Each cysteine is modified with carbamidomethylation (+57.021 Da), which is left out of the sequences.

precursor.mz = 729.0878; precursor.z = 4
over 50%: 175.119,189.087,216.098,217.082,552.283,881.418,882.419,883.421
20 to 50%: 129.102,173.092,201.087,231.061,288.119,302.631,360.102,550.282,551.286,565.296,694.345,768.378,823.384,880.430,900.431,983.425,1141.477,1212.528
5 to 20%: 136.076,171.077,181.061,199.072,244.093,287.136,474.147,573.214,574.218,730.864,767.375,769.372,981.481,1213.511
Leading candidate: SQAETGEIKGHYLN[+0.9840]ATAGTCEEMMKR
Estimated confidence: toss-up, 50%
Runners-up: SQAETGEIKGHYLNATAGTCEEMMKR with an M+1 precursor (long shot, 15%); SQ[+0.9840]AETGEIKGHYLNATAGTCEEMMKR (long shot, 10%)
Peak identities (top candidate): 175.119 y1 | 565.296 y4 | 694.345 y5 | 823.384 y6 | 983.425 y7 | 1141.477 y9 | 1212.528 y10 | 216.098 b2 | 287.136 b3 | 199.072 b2-NH3 | 288.119 int(ETG) | 136.076 imm Y

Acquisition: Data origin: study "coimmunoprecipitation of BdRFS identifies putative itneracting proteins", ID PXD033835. The sample under study is from Brachypodium distachyon. Experimental condition: material: leaf; health: healthy; extract: co-immunoprecipitation eluate, in-gel trypsin digest. The sample was digested using trypsin. Instrument: Q Exactive HF; fragmentation: HCD.